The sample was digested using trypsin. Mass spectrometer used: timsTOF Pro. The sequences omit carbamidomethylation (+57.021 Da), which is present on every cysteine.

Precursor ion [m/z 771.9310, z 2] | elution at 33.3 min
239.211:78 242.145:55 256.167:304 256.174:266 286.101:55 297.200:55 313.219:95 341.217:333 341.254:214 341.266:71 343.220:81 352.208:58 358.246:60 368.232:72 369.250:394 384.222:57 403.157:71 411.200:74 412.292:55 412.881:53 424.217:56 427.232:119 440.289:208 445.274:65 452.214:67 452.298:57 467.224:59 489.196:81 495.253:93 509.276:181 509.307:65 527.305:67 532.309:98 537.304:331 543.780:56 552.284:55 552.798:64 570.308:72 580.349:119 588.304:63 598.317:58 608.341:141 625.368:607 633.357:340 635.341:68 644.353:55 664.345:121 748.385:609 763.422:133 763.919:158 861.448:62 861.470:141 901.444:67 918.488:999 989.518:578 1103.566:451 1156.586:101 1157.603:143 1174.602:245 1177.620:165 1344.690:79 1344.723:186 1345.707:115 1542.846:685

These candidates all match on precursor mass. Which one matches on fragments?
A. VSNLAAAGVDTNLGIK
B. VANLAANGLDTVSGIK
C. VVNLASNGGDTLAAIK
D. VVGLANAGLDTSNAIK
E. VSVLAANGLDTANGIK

Selected: D, VVGLANAGLDTSNAIK. Looking at matched b and y ions, we get 0 for A, 0 for B, 1 for C, 16 for D and 0 for E.

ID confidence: 99%
Interpreted peaks: 445.274 -> y4, 532.309 -> y5, 633.357 -> y6, 748.385 -> y7, 861.470 -> y8, 918.488 -> y9, 989.518 -> y10, 1103.566 -> y11, 552.284 -> y11(2+), 1174.602 -> y12, 644.353 -> y13(2+), 1344.723 -> y14, 256.167 -> b3, 369.250 -> b4, 440.289 -> b5, 625.368 -> b7, 543.780 -> y11-NH3(2+), 1156.586 -> y12-H2O, 635.341 -> y13-H2O(2+), 664.345 -> y14-NH3(2+), 537.304 -> b6-NH3, 608.341 -> b7-NH3, 341.254 -> a4, 412.292 -> a5, 763.422 -> prec-NH3(2+), 1542.846 -> prec, 341.217 -> int VGLA, 763.919 -> prec-NH3(2+) 13C